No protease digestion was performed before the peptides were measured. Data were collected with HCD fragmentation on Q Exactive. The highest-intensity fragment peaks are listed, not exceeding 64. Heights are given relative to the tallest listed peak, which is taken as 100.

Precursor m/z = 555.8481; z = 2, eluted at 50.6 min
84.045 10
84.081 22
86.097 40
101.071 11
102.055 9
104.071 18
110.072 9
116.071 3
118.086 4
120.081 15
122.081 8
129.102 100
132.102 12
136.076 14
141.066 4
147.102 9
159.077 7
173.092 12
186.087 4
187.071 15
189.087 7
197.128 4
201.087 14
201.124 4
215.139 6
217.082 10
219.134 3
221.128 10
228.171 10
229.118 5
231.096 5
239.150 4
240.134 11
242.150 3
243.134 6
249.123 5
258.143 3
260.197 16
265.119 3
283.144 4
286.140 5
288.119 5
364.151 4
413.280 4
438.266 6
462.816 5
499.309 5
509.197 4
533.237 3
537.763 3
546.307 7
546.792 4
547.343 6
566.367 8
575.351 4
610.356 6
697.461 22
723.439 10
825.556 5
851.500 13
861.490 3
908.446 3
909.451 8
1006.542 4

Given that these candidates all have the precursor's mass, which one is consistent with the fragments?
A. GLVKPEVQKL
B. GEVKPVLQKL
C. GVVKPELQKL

Best fit: B
Compare the matched b and y ions: 4 for A, 11 for B and 5 for C.

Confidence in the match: 99%
Peak annotations:
| m/z | ion |
|---|---|
| 84.045 | immonium E-18 |
| 84.081 | immonium K-17 |
| 86.097 | immonium L/I |
| 101.071 | immonium Q |
| 102.055 | immonium E |
| 132.102 | y1 |
| 159.077 | a2 |
| 187.071 | b2 |
| 258.143 | a3 |
| 260.197 | y2 |
| 286.140 | b3 |
| 413.280 | y7^2 |
| 462.816 | y8^2 |
| 566.367 | PVLQK internal |
| 610.356 | b6 |
| 697.461 | y6 |
| 723.439 | b7 |
| 825.556 | y7 |
| 851.500 | b8 |